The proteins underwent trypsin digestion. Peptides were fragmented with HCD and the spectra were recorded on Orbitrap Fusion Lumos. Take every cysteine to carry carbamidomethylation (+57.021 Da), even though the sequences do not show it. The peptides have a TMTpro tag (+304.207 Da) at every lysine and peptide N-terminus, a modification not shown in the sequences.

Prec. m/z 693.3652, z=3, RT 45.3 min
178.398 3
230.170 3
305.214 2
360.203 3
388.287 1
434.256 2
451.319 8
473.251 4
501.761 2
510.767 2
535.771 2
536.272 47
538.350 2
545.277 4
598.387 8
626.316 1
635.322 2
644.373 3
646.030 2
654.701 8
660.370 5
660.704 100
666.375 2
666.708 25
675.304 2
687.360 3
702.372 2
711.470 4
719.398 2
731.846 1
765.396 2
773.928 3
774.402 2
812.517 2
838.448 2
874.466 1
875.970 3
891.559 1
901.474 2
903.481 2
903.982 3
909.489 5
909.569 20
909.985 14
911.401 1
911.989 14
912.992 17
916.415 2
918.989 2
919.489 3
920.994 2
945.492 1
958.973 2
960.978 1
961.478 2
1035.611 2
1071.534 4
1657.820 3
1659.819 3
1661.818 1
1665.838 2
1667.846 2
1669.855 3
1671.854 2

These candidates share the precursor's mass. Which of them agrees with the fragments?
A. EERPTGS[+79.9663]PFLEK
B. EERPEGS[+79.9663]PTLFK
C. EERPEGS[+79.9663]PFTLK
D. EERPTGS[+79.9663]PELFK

B, that is, EERPEGS[+79.9663]PTLFK.

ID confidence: confident
Fragment ions: 451.32: y1, 598.39: y2, 711.47: y3, 812.52: y4, 909.57: y5, 434.26: b1, 719.40: b3, 360.20: b3++, 945.49: b5, 473.25: b5++, 501.76: b6++, 891.56: y5-H2O, 1035.61: y7-H3PO4, 773.93: y11-H3PO4++, 702.37: b3-NH3, 1071.53: b7-H3PO4, 536.27: b7-H3PO4++, 635.32: b9-H3PO4++, 675.30: b9-H2O++, 731.85: b10-H2O++, 765.40: b11-H3PO4++, 660.70: precursor-H3PO4+++, 687.36: precursor-H2O+++, 305.21: intact tag